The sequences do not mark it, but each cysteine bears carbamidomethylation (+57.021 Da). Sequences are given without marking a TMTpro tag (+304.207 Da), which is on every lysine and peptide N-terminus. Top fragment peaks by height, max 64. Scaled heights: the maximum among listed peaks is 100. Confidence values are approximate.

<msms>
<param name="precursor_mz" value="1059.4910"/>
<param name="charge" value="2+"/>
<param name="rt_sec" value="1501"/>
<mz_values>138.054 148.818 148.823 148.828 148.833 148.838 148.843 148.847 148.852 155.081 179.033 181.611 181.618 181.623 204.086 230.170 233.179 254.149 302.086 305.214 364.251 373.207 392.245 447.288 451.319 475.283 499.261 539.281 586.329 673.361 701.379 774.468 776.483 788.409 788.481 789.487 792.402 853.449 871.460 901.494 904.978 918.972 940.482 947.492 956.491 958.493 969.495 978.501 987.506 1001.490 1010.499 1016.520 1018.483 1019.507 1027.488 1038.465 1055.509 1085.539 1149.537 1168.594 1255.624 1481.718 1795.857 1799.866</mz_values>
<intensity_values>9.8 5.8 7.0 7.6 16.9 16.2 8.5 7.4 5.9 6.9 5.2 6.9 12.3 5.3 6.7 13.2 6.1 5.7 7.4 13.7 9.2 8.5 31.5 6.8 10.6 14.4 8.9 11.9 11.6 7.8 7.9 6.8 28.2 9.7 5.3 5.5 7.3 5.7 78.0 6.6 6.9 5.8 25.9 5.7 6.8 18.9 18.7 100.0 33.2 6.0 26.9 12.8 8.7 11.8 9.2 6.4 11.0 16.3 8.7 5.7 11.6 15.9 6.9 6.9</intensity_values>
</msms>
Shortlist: {"SM(ox)PESLDS(ph)PTSGRPGVT": "very likely, 95%"}
Modifications: oxidation on M2 and phosphorylation on S8
Elemental formula: C78[13C]7H142N21[15N]2O35PS
Monoisotopic mass: 2116.9673 Da
Precursor mass error: +0.1 ppm
Share of listed intensity explained: 43%
Protein match: PDZ and LIM domain protein 5 (PDLIM5, Q96HC4)
Position in protein: 325-341
Organism: Homo sapiens
Marked peaks: [(373.21, "y4"), (586.33, "y6"), (673.36, "y7"), (871.46, "y9"), (1038.47, "y10"), (392.25, "b1"), (539.28, "b2"), (853.45, "y9-H2O"), (940.48, "y10-H3PO4"), (1055.51, "y11-H3PO4"), (1168.59, "y12-H3PO4"), (1255.62, "y13-H3PO4"), (1481.72, "y15-H3PO4"), (475.28, "b2-CH4SO"), (701.38, "b4-CH4SO"), (788.41, "b5-CH4SO"), (901.49, "b6-CH4SO"), (1016.52, "b7-CH4SO"), (1149.54, "b8-H3PO4"), (364.25, "a1"), (1010.50, "prec-H3PO4 2+"), (1027.49, "prec-CH4SO 2+"), (254.15, "internal-PGV"), (499.26, "internal-PTSGR"), (305.21, "cleaved tag")]

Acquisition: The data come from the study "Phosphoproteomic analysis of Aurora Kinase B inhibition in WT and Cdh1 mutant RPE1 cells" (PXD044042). This one is from Homo sapiens. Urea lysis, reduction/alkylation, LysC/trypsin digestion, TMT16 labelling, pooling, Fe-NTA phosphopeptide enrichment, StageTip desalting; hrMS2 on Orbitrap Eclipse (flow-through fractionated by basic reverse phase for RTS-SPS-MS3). Conditions of this sample: strain: RPE1; material: cells; tmt mix: wild type and Cdh1 mutant, barasertib and untreated. enzyme=trypsin. Fragmentation: HCD; instrument: Orbitrap Eclipse.